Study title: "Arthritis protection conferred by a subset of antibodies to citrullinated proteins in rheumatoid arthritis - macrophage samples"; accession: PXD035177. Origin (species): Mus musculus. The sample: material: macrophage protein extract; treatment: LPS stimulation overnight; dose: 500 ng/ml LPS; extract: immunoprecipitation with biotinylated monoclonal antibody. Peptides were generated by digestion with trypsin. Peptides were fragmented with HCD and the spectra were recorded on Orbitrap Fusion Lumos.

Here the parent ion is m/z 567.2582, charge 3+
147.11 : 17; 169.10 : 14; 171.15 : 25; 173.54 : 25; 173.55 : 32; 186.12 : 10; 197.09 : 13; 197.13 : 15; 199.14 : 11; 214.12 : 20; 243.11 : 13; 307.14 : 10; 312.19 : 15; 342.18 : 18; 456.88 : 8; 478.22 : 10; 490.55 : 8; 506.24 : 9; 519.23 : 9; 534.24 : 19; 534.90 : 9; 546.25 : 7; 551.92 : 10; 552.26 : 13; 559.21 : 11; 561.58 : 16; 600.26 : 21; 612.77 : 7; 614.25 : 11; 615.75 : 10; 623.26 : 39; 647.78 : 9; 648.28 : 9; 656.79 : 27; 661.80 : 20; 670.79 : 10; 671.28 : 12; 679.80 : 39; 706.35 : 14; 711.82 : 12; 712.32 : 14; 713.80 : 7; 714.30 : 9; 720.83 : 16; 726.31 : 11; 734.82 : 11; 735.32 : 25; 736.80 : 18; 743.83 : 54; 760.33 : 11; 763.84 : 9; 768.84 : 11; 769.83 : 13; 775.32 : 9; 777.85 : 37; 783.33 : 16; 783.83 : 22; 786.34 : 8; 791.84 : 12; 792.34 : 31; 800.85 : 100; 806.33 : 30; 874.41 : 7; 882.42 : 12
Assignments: no ion series assigned
Sequences that fit: not identified
Measured neutral mass: 1698.753 Da